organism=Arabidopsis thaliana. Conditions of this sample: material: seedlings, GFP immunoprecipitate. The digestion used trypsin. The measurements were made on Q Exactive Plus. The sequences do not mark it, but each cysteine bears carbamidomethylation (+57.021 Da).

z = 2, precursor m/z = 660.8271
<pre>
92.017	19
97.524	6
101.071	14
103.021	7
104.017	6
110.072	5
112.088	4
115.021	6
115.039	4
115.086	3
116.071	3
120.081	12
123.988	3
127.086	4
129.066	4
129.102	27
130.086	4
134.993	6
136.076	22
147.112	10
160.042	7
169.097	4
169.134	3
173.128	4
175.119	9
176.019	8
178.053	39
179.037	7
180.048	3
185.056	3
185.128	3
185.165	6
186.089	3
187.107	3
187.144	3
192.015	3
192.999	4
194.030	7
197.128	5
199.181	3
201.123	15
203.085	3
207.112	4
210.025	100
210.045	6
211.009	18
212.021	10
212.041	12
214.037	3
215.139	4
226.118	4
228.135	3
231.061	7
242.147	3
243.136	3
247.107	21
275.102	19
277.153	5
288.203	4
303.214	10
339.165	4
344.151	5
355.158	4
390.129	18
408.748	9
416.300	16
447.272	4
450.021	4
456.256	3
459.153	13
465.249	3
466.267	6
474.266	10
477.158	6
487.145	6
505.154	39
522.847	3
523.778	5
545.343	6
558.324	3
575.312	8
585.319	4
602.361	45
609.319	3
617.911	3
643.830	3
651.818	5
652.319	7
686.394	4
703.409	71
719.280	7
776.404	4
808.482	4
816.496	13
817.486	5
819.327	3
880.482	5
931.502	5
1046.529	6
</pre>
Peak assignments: 101.071 = imm Q | 112.088 = imm R-NH3 | 129.102 = y1-H2O | 130.086 = y1-NH3 | 136.076 = imm Y | 147.112 = y1 | 247.107 = a2 | 275.102 = b2 | 303.214 = y2 | 390.129 = b3 | 408.748 = y7(2+) | 416.300 = y3 | 456.256 = internal GEIR | 466.267 = y8(2+) | 477.158 = a4 | 487.145 = b4-H2O | 505.154 = b4 | 523.778 = y9(2+) | 545.343 = y4 | 602.361 = y5 | 651.818 = parent-H2O(2+) | 652.319 = parent-NH3(2+) | 686.394 = y6-NH3 | 703.409 = y6 | 719.280 = b6 | 816.496 = y7 | 1046.529 = y9
Proposed sequence: [-17.0265]-QYDDLTGEIRK
Certainty: 99%
Modified residues: cyclisation to pyroglutamate on the N-terminus
Chemical formula: C57H89N15O21
Calculated monoisotopic mass: 1319.6357 Da
Share of listed intensity explained: 43%
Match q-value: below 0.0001
Order taken from the database: Q1-Y2